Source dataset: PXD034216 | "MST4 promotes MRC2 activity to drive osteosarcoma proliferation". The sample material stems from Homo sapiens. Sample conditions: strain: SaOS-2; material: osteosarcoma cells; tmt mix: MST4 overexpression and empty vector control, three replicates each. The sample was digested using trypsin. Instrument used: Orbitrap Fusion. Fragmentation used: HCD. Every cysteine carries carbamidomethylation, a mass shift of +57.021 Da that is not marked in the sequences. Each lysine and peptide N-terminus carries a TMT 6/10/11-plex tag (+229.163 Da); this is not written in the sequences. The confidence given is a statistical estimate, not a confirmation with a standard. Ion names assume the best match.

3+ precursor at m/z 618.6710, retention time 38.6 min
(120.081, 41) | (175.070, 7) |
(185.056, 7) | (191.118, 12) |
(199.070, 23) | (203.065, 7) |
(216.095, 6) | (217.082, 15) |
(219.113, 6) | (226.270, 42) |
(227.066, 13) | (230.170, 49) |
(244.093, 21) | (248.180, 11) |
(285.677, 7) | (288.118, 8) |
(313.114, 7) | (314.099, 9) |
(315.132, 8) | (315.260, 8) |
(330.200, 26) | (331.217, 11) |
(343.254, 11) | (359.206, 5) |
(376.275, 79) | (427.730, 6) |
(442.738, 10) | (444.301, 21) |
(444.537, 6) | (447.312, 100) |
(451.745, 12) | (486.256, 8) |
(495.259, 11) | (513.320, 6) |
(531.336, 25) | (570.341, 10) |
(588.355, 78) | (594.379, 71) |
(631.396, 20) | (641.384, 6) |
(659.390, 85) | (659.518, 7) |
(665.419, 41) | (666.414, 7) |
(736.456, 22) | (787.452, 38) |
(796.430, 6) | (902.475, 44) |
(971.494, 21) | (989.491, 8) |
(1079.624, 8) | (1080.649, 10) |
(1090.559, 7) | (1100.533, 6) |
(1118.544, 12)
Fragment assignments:
447.312: y2+
659.390: b5+
376.275: y1+
588.355: b4+
594.379: y3+
230.170: tag ion
902.475: b7+
120.081: F immonium
665.419: y4+
787.452: b6+
531.336: b3+
199.070: internal SE-H2O
736.456: y5+
444.301: b2+
244.093: internal QD
971.494: b8-H2O+
631.396: a5+
217.082: internal SE
1118.544: b9+
191.118: internal AF-CO
331.217: b1+
570.341: b4-H2O+
288.118: internal SEA
315.132: internal AQD
203.065: internal DS
185.056: internal DS-H2O
1090.559: a9+
175.070: internal DS-CO
513.320: b3-H2O+
219.113: internal AF
641.384: b5-H2O+
1100.533: b9-H2O+
Best candidate: TLSGAQDSEAAFAK
Posterior probability: 0.99
Modifications: only the fixed ones
Chemical formula: C75[13C]8H134N18[15N]2O27
Mass error: -1.3 ppm
Bond coverage: 12 of 13
Source protein: Telomeric repeat-binding factor 2 (TERF2, Q15554)
Organism: Homo sapiens
Measured neutral mass: 1852.991 Da
Residues whose order the peaks leave open: S8-E9